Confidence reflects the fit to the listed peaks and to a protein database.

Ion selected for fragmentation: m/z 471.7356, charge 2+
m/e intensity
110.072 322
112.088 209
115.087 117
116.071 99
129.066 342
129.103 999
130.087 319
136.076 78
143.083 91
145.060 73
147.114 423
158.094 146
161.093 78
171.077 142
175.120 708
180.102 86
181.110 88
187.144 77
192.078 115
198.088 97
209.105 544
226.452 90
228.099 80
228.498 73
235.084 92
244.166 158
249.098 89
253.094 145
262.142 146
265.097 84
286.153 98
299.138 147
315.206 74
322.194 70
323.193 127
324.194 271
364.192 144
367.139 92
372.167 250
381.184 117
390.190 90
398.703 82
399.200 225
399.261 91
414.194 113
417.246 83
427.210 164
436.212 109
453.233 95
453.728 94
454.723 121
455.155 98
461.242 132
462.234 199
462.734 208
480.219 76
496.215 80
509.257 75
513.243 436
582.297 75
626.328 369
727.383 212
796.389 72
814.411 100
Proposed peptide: AGSTINHDK
ID confidence: 0.99
Formula: C38H63N13O15 | Monoisotopic mass: 941.4567 Da | Mass error: -0.0 ppm | Intensity explained: 48% | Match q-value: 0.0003 | Precursor neutral mass: 941.457 Da
Matched peaks: 110.07 imm(H) | 129.07 b2 | 129.10 y1-H2O | 130.09 y1-NH3 | 147.11 y1 | 198.09 b3-H2O | 262.14 y2 | 299.14 b4-H2O | 364.19 y6++ | 367.14 internal NHD | 381.18 y3-H2O | 398.70 y7-H2O++ | 399.20 y3 | 427.21 y8-H2O++ | 436.21 y8++ | 462.73 precursor-H2O++ | 480.22 internal INHD | 496.22 y4-NH3 | 513.24 y4 | 626.33 y5 | 727.38 y6 | 796.39 y7-H2O | 814.41 y7

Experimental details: Proteins were digested with trypsin. Fragmentation technique: HCD.